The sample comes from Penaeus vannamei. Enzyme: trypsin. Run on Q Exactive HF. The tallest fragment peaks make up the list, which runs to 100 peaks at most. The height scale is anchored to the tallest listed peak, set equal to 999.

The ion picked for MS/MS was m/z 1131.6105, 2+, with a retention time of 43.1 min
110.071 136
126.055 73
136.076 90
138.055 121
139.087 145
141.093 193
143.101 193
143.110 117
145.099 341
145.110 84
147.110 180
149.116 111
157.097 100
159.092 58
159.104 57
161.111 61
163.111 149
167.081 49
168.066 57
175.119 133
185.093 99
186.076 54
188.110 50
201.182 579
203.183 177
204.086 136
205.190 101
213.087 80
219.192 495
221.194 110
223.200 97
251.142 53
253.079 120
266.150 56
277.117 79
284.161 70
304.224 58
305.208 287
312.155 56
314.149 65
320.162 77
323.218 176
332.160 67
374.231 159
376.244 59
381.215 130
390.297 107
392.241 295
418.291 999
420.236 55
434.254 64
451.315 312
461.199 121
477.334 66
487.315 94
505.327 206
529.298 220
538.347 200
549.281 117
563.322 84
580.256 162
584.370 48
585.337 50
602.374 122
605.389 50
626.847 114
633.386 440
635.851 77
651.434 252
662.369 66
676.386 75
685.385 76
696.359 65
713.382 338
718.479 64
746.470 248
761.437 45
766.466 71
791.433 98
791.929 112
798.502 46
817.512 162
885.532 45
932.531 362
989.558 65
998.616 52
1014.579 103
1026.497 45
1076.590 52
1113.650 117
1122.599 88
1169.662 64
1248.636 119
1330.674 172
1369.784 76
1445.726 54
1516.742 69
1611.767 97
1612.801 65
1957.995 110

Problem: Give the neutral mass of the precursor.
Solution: It comes to 2261.206 Da, via (m/z − 1.00728) × 2.

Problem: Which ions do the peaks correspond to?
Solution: b3 = 633.386 | b6 = 932.531 | y1 = 451.315 | b1 = 392.241 | y3 = 651.434 | b4 = 746.470 | b2 = 505.327 | y2 = 538.347 | y10 = 1330.674 | b5 = 817.512 | b10 = 1248.636 | y6 = 1014.579 | b13 = 1611.767 | b2-H2O = 487.315 | precursor-H2O++ = 1122.599 | y4 = 766.466 | y12 = 1516.742 | a2 = 477.334 | b7 = 989.558 | y13-NH3 = 1612.801 | a4 = 718.479 | y11 = 1445.726 | b8 = 1076.590 | a3 = 605.389

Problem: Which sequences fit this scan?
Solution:
1. [iTRAQ8plex]-SLQLADGSGDTFDLSK[iTRAQ8plex] (99%)

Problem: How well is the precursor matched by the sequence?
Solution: The calculated m/z equals 1131.6073; accordingly, the error equals +2.8 ppm.

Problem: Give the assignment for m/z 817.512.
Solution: m/z 817.512: b5, the first 5 residues (SLQLA), charge 1+.

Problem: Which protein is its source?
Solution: Chitin binding-like protein (C7M84_006660, A0A3R7MFB3), residues 92 to 107.

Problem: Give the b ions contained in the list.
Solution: b1, b2, b3, b4, b5, b6, b7, b8, b10 and b13.